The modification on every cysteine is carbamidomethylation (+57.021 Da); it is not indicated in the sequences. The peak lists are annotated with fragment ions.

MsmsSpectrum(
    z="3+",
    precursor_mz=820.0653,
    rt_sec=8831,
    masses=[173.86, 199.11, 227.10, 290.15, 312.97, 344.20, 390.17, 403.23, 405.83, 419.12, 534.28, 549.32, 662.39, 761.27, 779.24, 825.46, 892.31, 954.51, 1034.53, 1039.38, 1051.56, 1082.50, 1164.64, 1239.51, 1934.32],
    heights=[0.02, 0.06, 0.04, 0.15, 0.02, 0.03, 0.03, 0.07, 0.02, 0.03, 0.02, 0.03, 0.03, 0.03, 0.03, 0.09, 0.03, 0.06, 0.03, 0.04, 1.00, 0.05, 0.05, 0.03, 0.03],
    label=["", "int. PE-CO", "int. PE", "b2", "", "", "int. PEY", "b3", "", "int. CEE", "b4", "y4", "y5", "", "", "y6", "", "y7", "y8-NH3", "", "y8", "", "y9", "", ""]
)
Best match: (carb)-VFIMDNCEELIPEYLNFIR - very likely, 85% or other - long shot, 15%
Mods: carbamylation on the N-terminus | Precursor mass error: +1.3 ppm | Explained intensity: 84% | Backbone bonds with an ion: 9 of 18 | Neutral mass: 2457.174 Da | Order not shown by the fragments: V1-F2, D5-L10, N16-R19

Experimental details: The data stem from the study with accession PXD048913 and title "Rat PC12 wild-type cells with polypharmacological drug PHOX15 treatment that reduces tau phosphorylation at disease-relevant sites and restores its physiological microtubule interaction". organism=Rattus norvegicus. Protein digestion was performed with trypsin. MS/MS acquired on Q Exactive.